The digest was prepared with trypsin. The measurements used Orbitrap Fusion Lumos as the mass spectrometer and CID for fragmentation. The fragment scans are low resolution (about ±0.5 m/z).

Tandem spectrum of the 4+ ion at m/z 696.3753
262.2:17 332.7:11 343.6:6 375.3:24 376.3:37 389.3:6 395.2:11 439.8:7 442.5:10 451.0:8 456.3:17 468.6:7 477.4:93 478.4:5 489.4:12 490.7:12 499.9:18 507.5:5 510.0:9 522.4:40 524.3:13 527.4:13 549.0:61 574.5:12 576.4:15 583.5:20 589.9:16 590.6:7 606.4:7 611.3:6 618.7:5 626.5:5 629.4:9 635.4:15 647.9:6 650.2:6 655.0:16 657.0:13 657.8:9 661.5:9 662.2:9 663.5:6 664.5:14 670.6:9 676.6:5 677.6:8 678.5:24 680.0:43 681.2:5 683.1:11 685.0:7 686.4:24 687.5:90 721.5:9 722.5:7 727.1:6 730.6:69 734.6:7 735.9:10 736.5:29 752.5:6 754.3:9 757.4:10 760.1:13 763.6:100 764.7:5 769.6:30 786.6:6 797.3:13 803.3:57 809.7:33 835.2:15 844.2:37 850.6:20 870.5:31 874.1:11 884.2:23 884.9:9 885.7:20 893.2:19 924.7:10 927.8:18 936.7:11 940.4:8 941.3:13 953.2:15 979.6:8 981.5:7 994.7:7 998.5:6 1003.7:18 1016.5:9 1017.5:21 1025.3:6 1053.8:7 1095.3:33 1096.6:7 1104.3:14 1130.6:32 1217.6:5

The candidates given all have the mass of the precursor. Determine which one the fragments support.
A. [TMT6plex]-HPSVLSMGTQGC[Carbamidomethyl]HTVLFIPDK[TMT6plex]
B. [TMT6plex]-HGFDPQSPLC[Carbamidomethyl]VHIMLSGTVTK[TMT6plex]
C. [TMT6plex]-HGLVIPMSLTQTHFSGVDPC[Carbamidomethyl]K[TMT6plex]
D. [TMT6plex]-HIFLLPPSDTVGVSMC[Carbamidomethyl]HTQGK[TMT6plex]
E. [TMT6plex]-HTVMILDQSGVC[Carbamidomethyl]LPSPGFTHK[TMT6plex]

B
The b and y ions that match come to 9 for A, 26 for B, 11 for C, 8 for D and 10 for E.

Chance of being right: 0.99
Labelled peaks: y1 = 376.3 | y2 = 477.4 | y3 = 576.4 | y4 = 677.6 | y14²⁺ = 893.2 | y15²⁺ = 936.7 | b4 = 686.4 | b6²⁺ = 456.3 | b7 = 998.5 | b7²⁺ = 499.9 | b10²⁺ = 685.0 | b16²⁺ = 1025.3 | b17²⁺ = 1053.8 | b18²⁺ = 1104.3 | b13-H2O²⁺ = 850.6 | b12²⁺ or b20³⁺ = 803.3 | b18-H2O²⁺ or b8 = 1095.3 | y2 isotope = 478.4